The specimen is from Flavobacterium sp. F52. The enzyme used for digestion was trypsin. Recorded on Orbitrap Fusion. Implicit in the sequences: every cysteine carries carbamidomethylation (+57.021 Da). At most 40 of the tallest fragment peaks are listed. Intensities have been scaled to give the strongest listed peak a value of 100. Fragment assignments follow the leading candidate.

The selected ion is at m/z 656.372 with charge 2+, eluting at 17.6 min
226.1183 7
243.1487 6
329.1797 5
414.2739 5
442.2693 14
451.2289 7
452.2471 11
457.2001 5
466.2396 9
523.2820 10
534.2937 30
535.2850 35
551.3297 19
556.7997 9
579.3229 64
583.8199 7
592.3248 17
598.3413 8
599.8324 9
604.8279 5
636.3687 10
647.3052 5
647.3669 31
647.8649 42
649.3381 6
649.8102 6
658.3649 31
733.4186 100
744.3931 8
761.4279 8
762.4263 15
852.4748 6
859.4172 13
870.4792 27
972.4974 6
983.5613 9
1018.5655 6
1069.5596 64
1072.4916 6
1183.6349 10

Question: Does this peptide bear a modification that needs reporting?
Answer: No, there is none to report.

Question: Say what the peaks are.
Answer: b3 = 329.1797, b4 = 442.2693, internal-AEIH = 451.2289, y4 = 452.2471, y5 = 523.2820, a5 = 551.3297, y10^2+ = 556.7997, b5 = 579.3229, y11^2+ = 592.3248, y6 = 636.3687, p-H2O^2+ = 647.3669, p-NH3^2+ = 647.8649, b6-H2O = 658.3649, y7 = 733.4186, y8-H2O = 852.4748, y8 = 870.4792, y9 = 983.5613, b10 = 1018.5655, y11 = 1183.6349

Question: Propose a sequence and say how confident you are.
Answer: KAEIHPIAGTFK
Certainty: 0.99

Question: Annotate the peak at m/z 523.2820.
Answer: The signal at m/z 523.2820 is annotated y5: the last 5 residues (AGTFK), charge 1+.